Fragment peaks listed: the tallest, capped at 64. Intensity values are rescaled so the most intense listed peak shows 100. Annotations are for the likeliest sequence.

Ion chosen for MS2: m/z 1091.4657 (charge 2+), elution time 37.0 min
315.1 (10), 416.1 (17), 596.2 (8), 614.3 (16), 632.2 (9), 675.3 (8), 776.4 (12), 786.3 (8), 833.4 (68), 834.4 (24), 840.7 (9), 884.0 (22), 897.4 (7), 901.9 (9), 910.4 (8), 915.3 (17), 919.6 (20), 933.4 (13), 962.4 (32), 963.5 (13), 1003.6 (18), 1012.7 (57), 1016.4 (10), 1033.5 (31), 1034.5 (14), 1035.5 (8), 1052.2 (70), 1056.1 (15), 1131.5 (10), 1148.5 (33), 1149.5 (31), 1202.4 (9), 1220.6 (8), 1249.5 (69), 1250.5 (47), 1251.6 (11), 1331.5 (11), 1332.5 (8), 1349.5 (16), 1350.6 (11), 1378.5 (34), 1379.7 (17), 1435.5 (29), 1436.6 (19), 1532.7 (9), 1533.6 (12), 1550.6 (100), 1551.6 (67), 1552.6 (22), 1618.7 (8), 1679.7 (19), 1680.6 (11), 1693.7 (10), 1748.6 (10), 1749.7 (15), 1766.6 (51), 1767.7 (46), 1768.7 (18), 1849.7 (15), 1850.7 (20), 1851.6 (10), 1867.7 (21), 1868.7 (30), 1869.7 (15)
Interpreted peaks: 315.1 (y3 +PAK); 675.3 (y6 +QMT); 776.4 (y7 +T); 833.4 (y8 +G); 962.4 (y9 +E); 1033.5 (y10 +A); 1148.5 (y11 +D); 1249.5 (y12 +T); 1378.5 (y13 +E); 1435.5 (y14 +G); 1550.6 (y15 +N[+0.9840]); 1679.7 (y16 +E); 884.0 (y17++ +S); 919.6 (y18++ +A); 1012.7 (y19++ +W); 1056.1 (y20++ +S); 632.2 (b6); 933.4 (b9 +N[+0.9840]GE); 1220.6 (b12 +TDA); 1349.5 (b13 +E); 1867.7 (b18); 1131.5 (y11-NH3); 1533.6 (y15-NH3); 910.4 (y18-H2O++); 614.3 (b6-H2O); 786.3 (b8-H2O); 915.3 (b9-H2O); 1202.4 (b12-H2O); 1331.5 (b13-H2O); 1748.6 (b17-H2O); 1849.7 (b18-H2O); 1850.7 (b18-NH3); 416.1 (b4 or y4); 1016.4 (b10-H2O or y10-NH3); 1749.7 (y17-NH3 or b17-NH3); 1766.6 (y17 or b17); 834.4 (y8 M+1); 963.5 (y9 M+1); 1250.5 (y12 M+1); 1350.6 (b13 M+1); 1379.7 (y13 M+1); 1436.6 (y14 M+1); 1551.6 (y15 M+1); 1680.6 (y16 M+1); 1851.6 (b18-NH3 M+1); 1868.7 (b18 M+1)
Top hit: ASWASEN[+0.9840]GETDAEGTQMTPAK (highly likely)
Chemical formula: C89H136N24O38S
Calculated mass: 2180.9168 Da
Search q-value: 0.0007
Protein: General transcription factor 3C polypeptide 1 (GTF3C1, Q12789)
Position in protein: 1864-1884
Protein's organism: Homo sapiens
Neutral mass: 2180.917 Da
Order not fixed by the main ion series: Q16-T18, P19-K21

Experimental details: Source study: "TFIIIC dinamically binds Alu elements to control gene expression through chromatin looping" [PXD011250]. The origin of the sample is Homo sapiens. Recorded for this sample: extract: chromatin immunoprecipitation, on-bead tryptic digest. The digesting enzyme was trypsin. Instrument = LTQ Orbitrap Velos; fragmentation = CID. Fragment masses are of low resolution, good to about 0.5 m/z.